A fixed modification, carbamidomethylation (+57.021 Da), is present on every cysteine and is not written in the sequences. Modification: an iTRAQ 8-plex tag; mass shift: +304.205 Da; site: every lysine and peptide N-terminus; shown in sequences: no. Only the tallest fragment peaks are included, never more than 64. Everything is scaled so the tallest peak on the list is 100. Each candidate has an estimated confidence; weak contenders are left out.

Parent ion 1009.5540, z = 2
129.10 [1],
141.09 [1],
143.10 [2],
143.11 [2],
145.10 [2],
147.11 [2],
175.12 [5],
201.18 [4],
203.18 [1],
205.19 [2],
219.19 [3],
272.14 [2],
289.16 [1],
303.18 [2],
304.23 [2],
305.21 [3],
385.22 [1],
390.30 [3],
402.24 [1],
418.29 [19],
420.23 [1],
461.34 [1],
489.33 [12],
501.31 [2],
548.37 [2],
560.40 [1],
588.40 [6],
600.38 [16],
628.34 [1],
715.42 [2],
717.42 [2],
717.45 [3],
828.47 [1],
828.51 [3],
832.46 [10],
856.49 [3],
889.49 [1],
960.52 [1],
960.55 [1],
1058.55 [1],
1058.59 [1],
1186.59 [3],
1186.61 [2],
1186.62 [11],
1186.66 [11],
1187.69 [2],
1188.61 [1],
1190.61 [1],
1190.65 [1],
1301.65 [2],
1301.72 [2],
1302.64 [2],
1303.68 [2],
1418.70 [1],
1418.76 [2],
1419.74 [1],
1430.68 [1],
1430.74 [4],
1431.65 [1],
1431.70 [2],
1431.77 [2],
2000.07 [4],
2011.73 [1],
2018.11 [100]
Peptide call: LAVEDGATEIDVVINR, secure
PTMs: only the fixed ones
Calculated mass: 2017.0998 Da
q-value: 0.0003
Taxon: Felis catus
Measured neutral mass: 2017.093 Da
Order taken from the database: T8-E9
Matched peaks: 2018.11 [precursor], 418.29 [b1], 600.38 [y5], 489.33 [b2], 1186.62 [y11], 832.46 [b5], 588.40 [b3], 175.12 [y1], 1430.74 [y13], 305.21 [cleaved tag], 717.45 [b4], 390.30 [a1], 828.51 [y7], 715.42 [y6], 501.31 [y4], 1301.65 [y12], 272.14 [y2-NH3], 1418.70 [b11], 1190.61 [b9], 1058.59 [y9], 402.24 [y3], 289.16 [y2], 960.52 [b7], 889.49 [b6], 560.40 [a3], 385.22 [y3-NH3], 461.34 [a2]

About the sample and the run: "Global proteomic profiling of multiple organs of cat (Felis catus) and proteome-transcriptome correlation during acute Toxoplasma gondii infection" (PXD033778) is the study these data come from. Sample organism: Felis catus. Sample details: time: 7 days post-infection. Protease used: trypsin. Spectra were acquired on TripleTOF 5600.